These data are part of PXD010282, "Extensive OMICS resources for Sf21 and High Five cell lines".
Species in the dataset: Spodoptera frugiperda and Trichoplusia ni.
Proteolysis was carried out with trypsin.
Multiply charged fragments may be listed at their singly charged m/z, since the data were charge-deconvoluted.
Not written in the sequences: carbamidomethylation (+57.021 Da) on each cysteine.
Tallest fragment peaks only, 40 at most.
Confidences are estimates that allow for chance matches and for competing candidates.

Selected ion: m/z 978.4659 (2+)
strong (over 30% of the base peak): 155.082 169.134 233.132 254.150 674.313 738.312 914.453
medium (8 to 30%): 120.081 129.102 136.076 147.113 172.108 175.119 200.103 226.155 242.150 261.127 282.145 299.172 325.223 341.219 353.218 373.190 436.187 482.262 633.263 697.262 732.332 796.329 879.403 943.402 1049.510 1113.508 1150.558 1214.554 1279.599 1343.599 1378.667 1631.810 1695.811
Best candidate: M[+15.9949]IPGVVETGLFVNM[+15.9949]CEK - secure, 99%
PTMs: oxidation on M1 and oxidation on M14 | Chemical formula: C84H138N20O27S3 | Precursor mass error: -1.5 ppm | Share of listed intensity explained: 59% | Cleavages seen: 9 of 16 | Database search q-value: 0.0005 | Measured neutral mass: 1954.917 Da | Order not shown by the fragments: M1-I2, P3-V6, G9-L10, N13-M14, C15-E16
Annotated peaks:
- F immonium, 120.081
- y(1)-18, 129.102
- y(1), 147.113
- a(2), 233.132
- int PGV, 254.150
- b(2), 261.127
- int PGVV, 353.218
- y(3), 436.187
- int PGVVE, 482.262
- y(5)-64, 633.263
- y(5), 697.262
- y(6)-64, 732.332
- y(6), 796.329
- y(7)-64, 879.403
- y(7), 943.402
- y(9)-64, 1049.510
- y(9), 1113.508
- y(10)-64, 1150.558
- y(10), 1214.554
- y(11)-64, 1279.599
- y(11), 1343.599
- y(12)-64, 1378.667
- y(15)-64, 1631.810
- y(15), 1695.811